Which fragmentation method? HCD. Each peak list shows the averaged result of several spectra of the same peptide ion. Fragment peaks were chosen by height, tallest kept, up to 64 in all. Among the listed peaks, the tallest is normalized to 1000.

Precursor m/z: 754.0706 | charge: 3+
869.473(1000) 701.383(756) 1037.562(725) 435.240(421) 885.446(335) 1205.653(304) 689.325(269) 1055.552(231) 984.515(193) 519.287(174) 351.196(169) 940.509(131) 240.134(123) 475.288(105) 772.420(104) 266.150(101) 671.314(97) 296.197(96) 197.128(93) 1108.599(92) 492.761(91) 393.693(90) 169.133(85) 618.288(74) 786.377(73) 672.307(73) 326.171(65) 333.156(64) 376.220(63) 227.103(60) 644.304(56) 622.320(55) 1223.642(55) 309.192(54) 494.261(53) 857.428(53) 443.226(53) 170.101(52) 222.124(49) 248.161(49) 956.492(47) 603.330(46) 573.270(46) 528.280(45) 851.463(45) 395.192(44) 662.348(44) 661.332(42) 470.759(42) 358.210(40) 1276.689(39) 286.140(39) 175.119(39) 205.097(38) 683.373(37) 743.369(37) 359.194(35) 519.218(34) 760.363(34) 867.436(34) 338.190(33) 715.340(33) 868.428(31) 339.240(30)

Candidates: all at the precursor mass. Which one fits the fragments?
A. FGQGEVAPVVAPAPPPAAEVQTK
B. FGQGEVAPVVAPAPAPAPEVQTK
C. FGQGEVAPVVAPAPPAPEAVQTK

B

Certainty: 0.99
Fragment matches:
169.133: internal PV-CO
197.128: internal PV
205.097: b2+
227.103: internal PE
240.134: internal APA
248.161: y2+
266.150: internal PAP
286.140: internal GEV
296.197: internal PVV
326.171: internal PEV
333.156: b3+
351.196: y6++
358.210: y3-H2O+
359.194: y3-NH3+
376.220: y3+
395.192: internal PAPE
435.240: y8++
470.759: y9++
475.288: y4+
494.261: internal PAPEV
519.218: b5+
519.287: y10++
603.330: y12++
618.288: b6+
622.320: internal PAPEVQ
661.332: a7+
671.314: b7-H2O+
672.307: b7-H2O+ isotope
683.373: y6-H2O+
689.325: b7+
701.383: y6+
772.420: y7+
786.377: b8+
851.463: y8-H2O+
867.436: b9-H2O+
868.428: b9-NH3+
869.473: y8+
885.446: b9+
940.509: y9+
984.515: b10+
1037.562: y10+
1055.552: b11+
1108.599: y11+
1205.653: y12+
1223.642: b13+
1276.689: y13+